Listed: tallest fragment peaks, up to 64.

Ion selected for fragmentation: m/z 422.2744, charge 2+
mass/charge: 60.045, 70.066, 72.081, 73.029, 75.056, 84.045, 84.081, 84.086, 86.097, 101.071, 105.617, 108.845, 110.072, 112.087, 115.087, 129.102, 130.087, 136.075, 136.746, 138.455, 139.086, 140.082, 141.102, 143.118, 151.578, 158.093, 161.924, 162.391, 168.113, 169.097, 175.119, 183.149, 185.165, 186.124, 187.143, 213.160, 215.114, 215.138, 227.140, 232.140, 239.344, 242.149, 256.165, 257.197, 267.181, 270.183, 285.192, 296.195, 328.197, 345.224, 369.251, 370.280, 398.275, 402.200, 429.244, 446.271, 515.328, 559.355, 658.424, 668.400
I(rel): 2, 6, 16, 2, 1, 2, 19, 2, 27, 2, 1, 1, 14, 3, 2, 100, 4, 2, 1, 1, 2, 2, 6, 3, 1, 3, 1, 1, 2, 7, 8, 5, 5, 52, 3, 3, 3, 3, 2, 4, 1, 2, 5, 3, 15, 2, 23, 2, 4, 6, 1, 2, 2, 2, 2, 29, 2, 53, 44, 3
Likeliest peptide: GKVITIGR (confidence 0.95)
PTMs: none
Elemental formula: C37H70N12O10
Monoisotopic mass: 842.5338 Da
Mass error: +0.5 ppm
Explained intensity: 65%
Backbone bonds with an ion: 6 of 7
Residues the ladder does not order: G1-K2
Fragment assignments:
  175.119 y1+
  232.140 y2+
  345.224 y3+
  446.271 y4+
  559.355 y5+
  658.424 y6+
  186.124 b2+
  285.192 b3+
  398.275 b4+
  158.093 y1-NH3+
  215.114 y2-NH3+
  328.197 y3-NH3+
  429.244 y4-NH3+
  168.113 b2-H2O+
  169.097 b2-NH3+
  267.181 b3-H2O+
  257.197 a3+
  370.280 a4+
  185.165 internal-VI-CO
  187.143 internal-IT-CO
  213.160 internal-VI
  215.138 internal-IT
  72.081 imm V
  84.081 imm K-NH3
  86.097 imm L/I
  112.087 imm R-NH3

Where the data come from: Species in the dataset: Anaerostipes caccae and Pseudoramibacter alactolyticus. Recorded for this sample: material: cells; time: mid-exponential phase. Cleaved with trypsin. Fragmentation: HCD; instrument: Q Exactive.